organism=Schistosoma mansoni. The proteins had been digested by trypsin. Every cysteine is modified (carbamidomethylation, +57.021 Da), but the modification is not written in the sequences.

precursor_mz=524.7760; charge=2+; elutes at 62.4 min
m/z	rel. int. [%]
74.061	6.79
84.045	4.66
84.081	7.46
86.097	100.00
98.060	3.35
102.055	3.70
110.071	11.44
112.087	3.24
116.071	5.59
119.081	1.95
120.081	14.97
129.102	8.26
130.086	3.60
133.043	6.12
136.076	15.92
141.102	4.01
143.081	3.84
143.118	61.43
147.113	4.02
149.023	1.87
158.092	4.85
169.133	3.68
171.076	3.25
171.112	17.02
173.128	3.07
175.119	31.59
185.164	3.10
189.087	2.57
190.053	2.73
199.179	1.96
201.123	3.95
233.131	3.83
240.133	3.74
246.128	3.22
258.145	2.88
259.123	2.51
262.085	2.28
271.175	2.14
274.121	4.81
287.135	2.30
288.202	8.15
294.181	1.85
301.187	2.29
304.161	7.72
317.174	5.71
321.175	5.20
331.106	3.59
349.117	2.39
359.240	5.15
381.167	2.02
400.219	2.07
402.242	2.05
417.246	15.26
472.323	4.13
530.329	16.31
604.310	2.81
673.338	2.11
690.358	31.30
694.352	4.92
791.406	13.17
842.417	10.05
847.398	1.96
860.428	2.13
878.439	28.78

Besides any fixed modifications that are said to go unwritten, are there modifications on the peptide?
No, there is none to report.

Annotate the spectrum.
175.119 → y1 +R
304.161 → y2 +E
417.246 → y3 +I
530.329 → y4 +L
690.358 → y5 +C
791.406 → y6 +T
878.439 → y7 +S
171.112 → b2 +GL
258.145 → b3 +S
158.092 → y1-NH3
287.135 → y2-NH3
400.219 → y3-NH3
673.338 → y5-NH3
860.428 → y7-H2O
240.133 → b3-H2O
143.118 → a2
171.076 → internal ST-H2O
173.128 → internal LS-CO
189.087 → internal ST
201.123 → internal LS
246.128 → internal CL-CO
262.085 → internal TC
274.121 → internal CL
331.106 → internal STC-H2O
349.117 → internal STC
74.061 → imm T
84.045 → imm E-H2O
86.097 → imm L/I
102.055 → imm E
112.087 → imm R-NH3
133.043 → imm C(cam)

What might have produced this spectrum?
GLSTCLIER
Reliability: confident

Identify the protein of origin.
Glycerol-3-phosphate dehydrogenase (A0A3Q0KKE9), residues 97 to 105 (other genes whose proteins hold it: 1).